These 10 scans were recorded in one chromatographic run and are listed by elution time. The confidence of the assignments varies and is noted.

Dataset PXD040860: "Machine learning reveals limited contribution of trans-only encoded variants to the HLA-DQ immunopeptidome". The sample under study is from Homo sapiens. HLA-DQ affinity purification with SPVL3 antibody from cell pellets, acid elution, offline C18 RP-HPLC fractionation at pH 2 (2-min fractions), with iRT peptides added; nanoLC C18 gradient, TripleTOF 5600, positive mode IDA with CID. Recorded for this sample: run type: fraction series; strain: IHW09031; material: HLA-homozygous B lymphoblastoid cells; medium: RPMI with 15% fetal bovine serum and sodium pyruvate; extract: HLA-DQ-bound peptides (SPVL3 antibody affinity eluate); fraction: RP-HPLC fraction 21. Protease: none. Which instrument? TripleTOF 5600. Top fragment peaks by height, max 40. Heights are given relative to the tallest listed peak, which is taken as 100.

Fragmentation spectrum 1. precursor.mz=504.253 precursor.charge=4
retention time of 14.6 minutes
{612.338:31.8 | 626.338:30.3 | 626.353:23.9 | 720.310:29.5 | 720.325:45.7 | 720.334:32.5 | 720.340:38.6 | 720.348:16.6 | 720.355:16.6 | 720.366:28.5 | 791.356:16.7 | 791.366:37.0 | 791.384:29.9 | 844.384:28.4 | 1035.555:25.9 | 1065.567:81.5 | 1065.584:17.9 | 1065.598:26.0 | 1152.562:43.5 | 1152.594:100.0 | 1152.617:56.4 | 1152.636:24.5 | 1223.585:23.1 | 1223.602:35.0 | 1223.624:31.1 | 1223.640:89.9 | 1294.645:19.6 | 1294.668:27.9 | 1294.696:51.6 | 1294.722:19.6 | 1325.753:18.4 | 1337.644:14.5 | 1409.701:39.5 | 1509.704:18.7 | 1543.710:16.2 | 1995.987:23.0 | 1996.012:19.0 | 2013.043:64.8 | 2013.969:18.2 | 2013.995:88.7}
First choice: VRFDSDAASPRGEPRAPW (90%)
Elemental formula: C88H132N28O27; Matched intensity: 38%; Bond coverage: 6 of 17; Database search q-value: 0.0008
Annotated peaks:
y11++: 612.338
y5+: 626.338
b6+: 720.334
b7+: 791.366
b8-H2O+: 844.384
y9+: 1065.567
y10+: 1152.594
y11+: 1223.624
y12+: 1294.668
y13+: 1409.701
prec+: 2013.995

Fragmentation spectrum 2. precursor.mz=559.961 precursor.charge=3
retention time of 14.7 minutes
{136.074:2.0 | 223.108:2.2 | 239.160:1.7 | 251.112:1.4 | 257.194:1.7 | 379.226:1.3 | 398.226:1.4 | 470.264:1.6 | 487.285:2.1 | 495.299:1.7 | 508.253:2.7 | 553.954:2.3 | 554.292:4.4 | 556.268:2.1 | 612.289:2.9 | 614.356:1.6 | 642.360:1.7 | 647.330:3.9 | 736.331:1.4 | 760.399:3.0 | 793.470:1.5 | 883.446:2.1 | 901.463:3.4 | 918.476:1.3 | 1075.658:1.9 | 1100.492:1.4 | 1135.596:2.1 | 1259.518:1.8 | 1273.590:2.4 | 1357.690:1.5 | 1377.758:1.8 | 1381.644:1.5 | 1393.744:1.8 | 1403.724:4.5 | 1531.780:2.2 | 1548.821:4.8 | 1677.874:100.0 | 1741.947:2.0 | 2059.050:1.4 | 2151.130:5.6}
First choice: TQPAPPAPASPWDSKK (65%); else YVGQSAAAIGANVWLSA (10%); else anything else (25%)
More than one sequence is compatible with the scan.
Annotated peaks, taking the likeliest candidate:
y2-H2O+: 257.194
y9++: 508.253
prec-H2O+++: 553.954
prec-NH3+++: 554.292
b8+: 760.399
b10-NH3+: 901.463
b10+: 918.476
b15+: 1531.780
prec+: 1677.874

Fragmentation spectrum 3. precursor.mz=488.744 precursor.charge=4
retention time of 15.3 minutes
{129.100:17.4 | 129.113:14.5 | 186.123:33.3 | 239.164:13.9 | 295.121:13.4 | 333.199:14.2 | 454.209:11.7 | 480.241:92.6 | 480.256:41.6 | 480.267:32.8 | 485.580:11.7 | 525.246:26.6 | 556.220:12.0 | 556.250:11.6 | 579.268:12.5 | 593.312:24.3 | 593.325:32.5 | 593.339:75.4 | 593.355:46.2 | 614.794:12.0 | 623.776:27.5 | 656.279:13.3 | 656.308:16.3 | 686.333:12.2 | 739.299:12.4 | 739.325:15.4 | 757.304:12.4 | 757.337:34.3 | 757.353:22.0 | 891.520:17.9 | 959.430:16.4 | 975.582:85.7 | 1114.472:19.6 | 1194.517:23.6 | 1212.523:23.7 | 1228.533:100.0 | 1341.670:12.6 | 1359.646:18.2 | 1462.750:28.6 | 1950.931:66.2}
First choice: EGERAMTKDNNLLGKFE (90%)
Elemental formula: C82H134N24O29S; Matched intensity: 41%; Bond coverage: 5 of 16; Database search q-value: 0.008
Annotated peaks:
imm. R: 129.113
y2+: 295.121
b4-H2O+: 454.209
y4+: 480.241
y9++: 525.246
y5+: 593.325
b11-H2O++: 614.794
b11++: 623.776
b6-H2O+: 656.279
b7-H2O+: 757.337
b10-H2O+: 1114.472
b11-H2O+: 1228.533
b12-H2O+: 1341.670
b12+: 1359.646
y13-H2O+: 1462.750

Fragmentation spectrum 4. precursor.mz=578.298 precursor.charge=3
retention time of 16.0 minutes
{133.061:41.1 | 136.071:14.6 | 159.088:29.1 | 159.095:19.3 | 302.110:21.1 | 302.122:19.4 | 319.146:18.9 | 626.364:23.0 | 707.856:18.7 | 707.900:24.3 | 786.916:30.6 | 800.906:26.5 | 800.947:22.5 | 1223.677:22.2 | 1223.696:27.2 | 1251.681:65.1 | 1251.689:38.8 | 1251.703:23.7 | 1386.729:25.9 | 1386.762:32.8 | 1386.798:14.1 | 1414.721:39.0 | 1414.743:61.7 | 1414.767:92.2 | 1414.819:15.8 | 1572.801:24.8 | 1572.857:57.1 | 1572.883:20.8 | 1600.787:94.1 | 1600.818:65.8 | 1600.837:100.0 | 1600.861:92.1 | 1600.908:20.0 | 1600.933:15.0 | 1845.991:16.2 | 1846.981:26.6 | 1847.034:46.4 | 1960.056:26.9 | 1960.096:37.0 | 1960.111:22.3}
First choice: RAVTELGRPAAEYWN (60%); else anything else (40%)
Annotated peaks:
y1+: 133.061
y2-NH3+: 302.110
y2+: 319.146
b12++: 626.364
b13++: 707.856
b14++: 800.906
a12+: 1223.677
b12+: 1251.681
a13+: 1386.762
b13+: 1414.743
b14+: 1600.818

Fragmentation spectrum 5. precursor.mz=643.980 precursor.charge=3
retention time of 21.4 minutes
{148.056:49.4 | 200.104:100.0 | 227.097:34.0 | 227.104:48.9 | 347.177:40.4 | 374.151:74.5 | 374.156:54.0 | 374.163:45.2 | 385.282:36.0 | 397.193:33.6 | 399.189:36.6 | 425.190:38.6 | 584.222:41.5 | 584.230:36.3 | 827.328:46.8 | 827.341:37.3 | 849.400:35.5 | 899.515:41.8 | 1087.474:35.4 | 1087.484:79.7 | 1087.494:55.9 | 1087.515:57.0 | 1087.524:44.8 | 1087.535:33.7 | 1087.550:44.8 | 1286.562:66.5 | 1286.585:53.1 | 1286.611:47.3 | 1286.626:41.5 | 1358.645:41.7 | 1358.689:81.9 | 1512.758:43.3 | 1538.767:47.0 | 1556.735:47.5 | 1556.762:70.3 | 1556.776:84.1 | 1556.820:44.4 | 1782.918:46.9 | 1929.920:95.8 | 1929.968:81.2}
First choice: APLDSGYEKHFLPTPEE (90%)
Elemental formula: C88H128N20O29; Matched intensity: 24%; Bond coverage: 4 of 16; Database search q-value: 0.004
Annotated peaks:
y1+: 148.056
y3+: 374.156
b4+: 397.193
b12+: 1358.689
b14-H2O+: 1538.767
b14+: 1556.776
b16+: 1782.918
prec+: 1929.920

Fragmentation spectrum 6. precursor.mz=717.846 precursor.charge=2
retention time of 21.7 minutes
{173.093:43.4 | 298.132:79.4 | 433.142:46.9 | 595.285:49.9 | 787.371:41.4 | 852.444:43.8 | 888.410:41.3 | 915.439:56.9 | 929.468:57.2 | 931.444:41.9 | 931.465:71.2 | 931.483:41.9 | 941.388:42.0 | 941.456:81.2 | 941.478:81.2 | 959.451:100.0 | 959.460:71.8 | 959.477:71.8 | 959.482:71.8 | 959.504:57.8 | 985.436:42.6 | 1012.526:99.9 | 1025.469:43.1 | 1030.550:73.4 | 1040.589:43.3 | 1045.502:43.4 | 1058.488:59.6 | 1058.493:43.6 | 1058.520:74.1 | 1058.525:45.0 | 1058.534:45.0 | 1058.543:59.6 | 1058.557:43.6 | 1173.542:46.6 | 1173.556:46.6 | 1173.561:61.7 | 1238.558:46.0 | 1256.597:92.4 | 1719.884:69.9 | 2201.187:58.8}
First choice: EDLRSWTAVDTAA (90%)
Elemental formula: C61H95N17O23; Matched intensity: 21%; Bond coverage: 5 of 12; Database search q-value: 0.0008
Annotated peaks:
b6+: 787.371
b7+: 888.410
a8+: 931.465
b8-H2O+: 941.456
b8+: 959.460
b9+: 1058.525
b10+: 1173.556
b11-H2O+: 1256.597

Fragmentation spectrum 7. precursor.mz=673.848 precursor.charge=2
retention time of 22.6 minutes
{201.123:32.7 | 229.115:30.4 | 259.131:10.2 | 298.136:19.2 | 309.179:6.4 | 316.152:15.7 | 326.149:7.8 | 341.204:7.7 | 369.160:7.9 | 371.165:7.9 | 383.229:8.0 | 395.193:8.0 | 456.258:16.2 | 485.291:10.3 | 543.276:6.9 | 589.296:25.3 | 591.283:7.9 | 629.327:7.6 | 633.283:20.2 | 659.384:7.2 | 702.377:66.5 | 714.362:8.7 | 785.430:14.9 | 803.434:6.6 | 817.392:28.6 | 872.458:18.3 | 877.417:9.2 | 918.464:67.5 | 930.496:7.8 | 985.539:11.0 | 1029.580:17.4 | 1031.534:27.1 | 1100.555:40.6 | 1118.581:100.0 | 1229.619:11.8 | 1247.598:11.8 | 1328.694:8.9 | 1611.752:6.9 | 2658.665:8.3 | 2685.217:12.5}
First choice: VESITDIRADID (99%)
Elemental formula: C56H95N15O23; Matched intensity: 67%; Bond coverage: 9 of 11; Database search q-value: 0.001
Annotated peaks:
a2+: 201.123
b2+: 229.115
b3-H2O+: 298.136
b3+: 316.152
internal DIRA: 456.258
y5+: 589.296
y6+: 702.377
y7+: 817.392
y8+: 918.464
b9+: 985.539
y9+: 1031.534
b10+: 1100.555
y10+: 1118.581
y11-H2O+: 1229.619
y11+: 1247.598

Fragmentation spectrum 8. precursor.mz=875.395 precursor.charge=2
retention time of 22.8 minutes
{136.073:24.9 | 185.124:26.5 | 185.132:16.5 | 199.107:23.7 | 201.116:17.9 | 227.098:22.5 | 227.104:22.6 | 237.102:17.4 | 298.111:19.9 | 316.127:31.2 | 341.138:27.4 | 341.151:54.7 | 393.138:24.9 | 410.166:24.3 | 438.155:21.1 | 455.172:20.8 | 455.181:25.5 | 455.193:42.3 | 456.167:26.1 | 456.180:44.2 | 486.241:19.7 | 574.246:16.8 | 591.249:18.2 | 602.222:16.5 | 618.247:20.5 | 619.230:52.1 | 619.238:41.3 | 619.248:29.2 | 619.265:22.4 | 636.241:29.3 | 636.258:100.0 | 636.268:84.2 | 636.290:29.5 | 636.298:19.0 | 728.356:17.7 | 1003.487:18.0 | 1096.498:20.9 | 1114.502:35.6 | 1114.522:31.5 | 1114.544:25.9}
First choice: IAVEWESNGQPENNY (90%)
Elemental formula: C76H108N20O28; Matched intensity: 33%; Bond coverage: 4 of 14; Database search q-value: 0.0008
Annotated peaks:
imm. Y: 136.073
b2+: 185.132
y3-NH3+: 393.138
y3+: 410.166
internal PENN: 455.193
internal AVEW: 486.241
y5-H2O+: 618.247
y5-NH3+: 619.238
y5+: 636.258
b6+: 728.356
b10-H2O+: 1096.498
b10+: 1114.522

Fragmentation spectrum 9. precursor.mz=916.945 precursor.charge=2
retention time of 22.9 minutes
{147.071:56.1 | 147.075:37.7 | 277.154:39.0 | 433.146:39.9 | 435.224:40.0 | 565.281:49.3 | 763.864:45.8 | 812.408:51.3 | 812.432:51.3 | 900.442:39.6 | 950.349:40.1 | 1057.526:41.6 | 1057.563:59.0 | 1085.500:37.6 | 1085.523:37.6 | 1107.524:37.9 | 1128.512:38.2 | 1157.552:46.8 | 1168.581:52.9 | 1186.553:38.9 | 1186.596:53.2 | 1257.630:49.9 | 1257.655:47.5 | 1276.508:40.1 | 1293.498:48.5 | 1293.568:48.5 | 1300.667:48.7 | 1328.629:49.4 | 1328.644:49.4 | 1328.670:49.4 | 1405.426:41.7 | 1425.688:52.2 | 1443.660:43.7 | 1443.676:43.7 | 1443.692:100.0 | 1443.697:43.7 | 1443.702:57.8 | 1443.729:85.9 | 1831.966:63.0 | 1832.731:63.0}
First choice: ALNEDLRSWTAADTAAQ (90%)
Elemental formula: C77H121N23O29; Matched intensity: 28%; Bond coverage: 6 of 16; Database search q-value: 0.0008
Annotated peaks:
y1+: 147.075
b14-H2O++: 763.864
b7+: 812.432
b10-H2O+: 1168.581
b10+: 1186.596
b11+: 1257.630
a12+: 1300.667
b12+: 1328.670
b13-H2O+: 1425.688
b13+: 1443.692

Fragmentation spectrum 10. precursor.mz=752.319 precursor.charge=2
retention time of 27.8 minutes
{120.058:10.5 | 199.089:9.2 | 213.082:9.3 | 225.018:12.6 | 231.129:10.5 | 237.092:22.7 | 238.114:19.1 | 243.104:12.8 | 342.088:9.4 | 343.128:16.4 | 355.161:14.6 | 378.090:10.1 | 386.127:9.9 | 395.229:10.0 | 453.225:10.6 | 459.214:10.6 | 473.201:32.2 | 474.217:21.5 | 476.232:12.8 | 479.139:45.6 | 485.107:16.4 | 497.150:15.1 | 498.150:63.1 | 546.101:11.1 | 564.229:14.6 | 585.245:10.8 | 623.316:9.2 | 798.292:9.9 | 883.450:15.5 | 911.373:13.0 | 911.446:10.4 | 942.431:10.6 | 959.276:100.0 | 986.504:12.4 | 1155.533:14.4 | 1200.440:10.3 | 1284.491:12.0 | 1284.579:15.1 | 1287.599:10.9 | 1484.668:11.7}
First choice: DDDDTVHLPFEGGS (90%)
Elemental formula: C63H90N16O27; Matched intensity: 9%; Bond coverage: 5 of 13; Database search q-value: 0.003
Annotated peaks:
b7+: 798.292
b8+: 911.373
y9+: 942.431
b10+: 1155.533
b11+: 1284.579